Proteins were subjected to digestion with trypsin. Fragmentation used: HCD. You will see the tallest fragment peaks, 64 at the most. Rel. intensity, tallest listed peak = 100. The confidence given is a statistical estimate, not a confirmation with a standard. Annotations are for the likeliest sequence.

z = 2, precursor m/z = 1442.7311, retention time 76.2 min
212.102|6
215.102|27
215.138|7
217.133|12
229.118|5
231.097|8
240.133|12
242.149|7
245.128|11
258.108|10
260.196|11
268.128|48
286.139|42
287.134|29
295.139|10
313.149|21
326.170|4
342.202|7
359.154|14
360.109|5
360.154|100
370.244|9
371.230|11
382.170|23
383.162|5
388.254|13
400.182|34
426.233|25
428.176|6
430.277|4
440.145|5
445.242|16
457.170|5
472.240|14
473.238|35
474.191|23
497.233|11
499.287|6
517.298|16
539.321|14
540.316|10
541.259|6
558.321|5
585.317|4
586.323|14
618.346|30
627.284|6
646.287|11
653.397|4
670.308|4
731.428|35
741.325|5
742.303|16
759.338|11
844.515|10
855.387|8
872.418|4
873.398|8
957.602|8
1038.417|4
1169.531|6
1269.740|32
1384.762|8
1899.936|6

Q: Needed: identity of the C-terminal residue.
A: It is lysine (K).

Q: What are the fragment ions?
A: [(260.196, "y2"), (388.254, "y3"), (517.298, "y4"), (618.346, "y5"), (731.428, "y6"), (844.515, "y7"), (957.602, "y8"), (1269.740, "y11"), (1384.762, "y12"), (1899.936, "y17"), (215.102, "b2"), (286.139, "b3"), (400.182, "b4"), (497.233, "b5"), (759.338, "b7"), (872.418, "b8"), (370.244, "y3-H2O"), (371.230, "y3-NH3"), (499.287, "y4-H2O"), (268.128, "b3-H2O"), (382.170, "b4-H2O"), (627.284, "b6-NH3"), (741.325, "b7-H2O"), (742.303, "b7-NH3"), (855.387, "b8-NH3"), (212.102, "int NP"), (215.138, "int LT"), (217.133, "int PF-CO"), (229.118, "int DL"), (231.097, "int TE"), (242.149, "int QL"), (245.128, "int PF"), (258.108, "int EQ"), (287.134, "int TAN"), (295.139, "int PSQ-H2O"), (313.149, "int PSQ"), (342.202, "int DLL"), (359.154, "int TEQ"), (360.154, "int PFD"), (426.233, "int PSQL"), (428.176, "int DPSQ"), (472.240, "int LTEQ"), (473.238, "int PFDL"), (539.321, "int PSQLI"), (586.323, "int PFDLL")]

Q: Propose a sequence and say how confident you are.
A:
#1 [+42.0106]-ATANPFDLLGDDVEDPSQLILTEQLK (99%)

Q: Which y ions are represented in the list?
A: y2, y3, y4, y5, y6, y7, y8, y11, y12 and y17.

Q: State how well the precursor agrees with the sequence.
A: The theoretical m/z is 1442.7268, which gives an error of +3.0 ppm.

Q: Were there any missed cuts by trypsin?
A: It has none.

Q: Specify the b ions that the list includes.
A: b2, b3, b4, b5, b7 and b8.